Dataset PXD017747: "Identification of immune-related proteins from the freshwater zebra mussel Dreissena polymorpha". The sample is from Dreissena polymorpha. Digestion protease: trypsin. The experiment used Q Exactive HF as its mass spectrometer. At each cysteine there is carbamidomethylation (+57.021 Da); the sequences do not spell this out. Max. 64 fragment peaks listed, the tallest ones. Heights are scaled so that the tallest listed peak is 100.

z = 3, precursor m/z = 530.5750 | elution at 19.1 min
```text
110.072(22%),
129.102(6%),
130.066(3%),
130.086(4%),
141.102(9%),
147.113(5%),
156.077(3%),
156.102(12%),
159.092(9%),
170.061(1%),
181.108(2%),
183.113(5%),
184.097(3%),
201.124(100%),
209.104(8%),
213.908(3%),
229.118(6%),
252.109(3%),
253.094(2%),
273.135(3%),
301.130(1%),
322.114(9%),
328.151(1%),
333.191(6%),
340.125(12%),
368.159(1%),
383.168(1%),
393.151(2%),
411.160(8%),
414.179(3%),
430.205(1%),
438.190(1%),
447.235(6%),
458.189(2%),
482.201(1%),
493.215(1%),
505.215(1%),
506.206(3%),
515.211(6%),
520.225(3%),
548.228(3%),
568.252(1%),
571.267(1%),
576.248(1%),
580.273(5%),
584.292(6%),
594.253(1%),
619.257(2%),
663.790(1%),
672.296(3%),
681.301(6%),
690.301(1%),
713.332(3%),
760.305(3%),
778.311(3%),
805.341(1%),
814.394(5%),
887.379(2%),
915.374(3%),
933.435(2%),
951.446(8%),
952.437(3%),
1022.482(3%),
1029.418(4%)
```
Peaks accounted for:
ion	m/z
y1 +K	147.113
y2 +W	333.191
y3 +N	447.235
y4 +H	584.292
y5 +E	713.332
y6 +T	814.394
y7 +H	951.446
y8 +A	1022.482
y9 2+ +H	580.273
y11 2+ +SD	681.301
b2 +DI	229.118
y1-H2O	129.102
y1-NH3	130.086
y3-NH3	430.205
y7-H2O	933.435
y9-H2O 2+	571.267
y11-H2O 2+	672.296
a2	201.124
HA-CO internal	181.108
HA internal	209.104
HN internal	252.109
DH internal	253.094
NW-CO internal	273.135
NW internal	301.130
SDH-H2O internal	322.114
SDH internal	340.125
SDHA internal	411.160
HNW internal	438.190
TEHN internal	482.201
HTEH internal	505.215
imm(H)	110.072
imm(W)	159.092
Suggested sequence: DISDHAHTEHNWK
Posterior probability: 99%
PTMs: none
Molecular formula: C68H96N22O23
Calculated monoisotopic mass: 1588.7019 Da
Error: +0.8 ppm
Explained intensity: 73%
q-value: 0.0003
Protein: Uncharacterized protein (DPMN_104996, A0A9D4K1J1)
Residues: 52-64
Protein's organism: Dreissena polymorpha